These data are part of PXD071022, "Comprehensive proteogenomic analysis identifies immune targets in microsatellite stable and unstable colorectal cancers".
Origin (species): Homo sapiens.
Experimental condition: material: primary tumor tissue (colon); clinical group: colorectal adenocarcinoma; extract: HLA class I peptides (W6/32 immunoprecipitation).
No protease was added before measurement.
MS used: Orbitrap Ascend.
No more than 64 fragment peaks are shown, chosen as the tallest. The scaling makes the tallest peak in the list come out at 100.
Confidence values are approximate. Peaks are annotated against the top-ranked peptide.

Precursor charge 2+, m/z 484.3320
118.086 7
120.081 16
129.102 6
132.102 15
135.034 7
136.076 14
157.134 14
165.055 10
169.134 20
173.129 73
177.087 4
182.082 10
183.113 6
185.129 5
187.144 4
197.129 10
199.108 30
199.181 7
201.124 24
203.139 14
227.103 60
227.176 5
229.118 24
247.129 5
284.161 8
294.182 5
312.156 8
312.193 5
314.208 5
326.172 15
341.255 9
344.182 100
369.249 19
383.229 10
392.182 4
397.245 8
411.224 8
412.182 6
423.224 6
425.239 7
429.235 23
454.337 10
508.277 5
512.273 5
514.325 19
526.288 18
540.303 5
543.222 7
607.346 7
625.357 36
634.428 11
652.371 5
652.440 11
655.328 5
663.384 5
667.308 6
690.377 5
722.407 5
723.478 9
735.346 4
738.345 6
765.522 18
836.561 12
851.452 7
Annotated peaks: 132.102 is y1, 203.139 is y2, 514.325 is y5, 341.255 is b3, 454.337 is b4, 652.440 is b6, 765.522 is b7, 836.561 is b8, 185.129 is y2-H2O, 634.428 is b6-H2O
Best hit: IKVIPTLAL 0.90
Modified residues: none
Monoisotopic mass: 966.6478 Da
Error: +1.7 ppm
Explained intensity: 14%
Cleavages seen: 5 of 8
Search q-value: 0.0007
Order not fixed by the main ion series: I1-V3, P5-T6
Likely also present: SLLDPVPEV (2+), giving 118.086 is y1, 201.124 is b2, 247.129 is y2, 314.208 is b3, 344.182 is y3, 429.235 is b4, 526.288 is b5, 540.303 is y5, 625.357 is b6, 655.328 is y6, 722.407 is b7, 851.452 is b8